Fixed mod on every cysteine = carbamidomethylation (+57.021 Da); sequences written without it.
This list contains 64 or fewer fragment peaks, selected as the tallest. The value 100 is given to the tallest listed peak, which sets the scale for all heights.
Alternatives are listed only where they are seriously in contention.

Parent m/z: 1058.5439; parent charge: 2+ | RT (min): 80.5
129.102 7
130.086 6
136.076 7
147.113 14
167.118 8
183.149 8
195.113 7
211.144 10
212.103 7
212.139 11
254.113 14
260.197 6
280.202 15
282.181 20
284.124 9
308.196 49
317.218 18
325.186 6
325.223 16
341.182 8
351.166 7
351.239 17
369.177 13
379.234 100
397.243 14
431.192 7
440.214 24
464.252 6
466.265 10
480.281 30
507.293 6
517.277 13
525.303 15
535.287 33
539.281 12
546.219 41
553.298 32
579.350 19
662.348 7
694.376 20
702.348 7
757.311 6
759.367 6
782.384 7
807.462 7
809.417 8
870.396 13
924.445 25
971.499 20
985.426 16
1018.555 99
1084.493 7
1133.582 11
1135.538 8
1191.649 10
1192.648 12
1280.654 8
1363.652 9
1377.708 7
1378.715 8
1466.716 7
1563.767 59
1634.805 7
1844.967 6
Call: SSPPLAPGEFDPNIDVYGIK [90%]
Monoisotopic mass: 2115.0524 Da | Precursor error: +9.8 ppm | Share of listed intensity explained: 76% | Backbone bonds with an ion: 15 of 19 | Order not fixed by the main ion series: G8-E9, P12-N13
Fragment ions:
y1-H2O 129.102
y1-NH3 130.086
Y immonium 136.076
y1 147.113
internal-PP-CO 167.118
internal-PL-CO 183.149
internal-PP 195.113
internal-PL 211.144
internal-PN 212.103
b3-H2O 254.113
y2 260.197
internal-PLA 282.181
internal-PGE 284.124
internal-PPL 308.196
y3 317.218
internal-PNI 325.186
a4 341.182
b4-H2O 351.166
b4 369.177
internal-PPLA 379.234
internal-PGEF 431.192
internal-DPNI 440.214
b5-H2O 464.252
y4 480.281
a6 525.303
b6-H2O 535.287
internal-PNIDV 539.281
internal-PGEFD 546.219
b6 553.298
y5 579.350
y6 694.376
internal-PNIDVY 702.348
y14++ 782.384
y7 807.462
y18++ 971.499
y9 1018.555
y10 1133.582
y11 1280.654
y13 1466.716
y14 1563.767
y15 1634.805

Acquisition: Organism of origin: Homo sapiens. Experimental condition: clinical group: histologically normal; time: adult; material: gallbladder; extract: basic reversed-phase peptide fractionation; method: basic reversed-phase fractionation, LTQ Orbitrap Elite; fraction: 11. Ion dissociation was performed by HCD.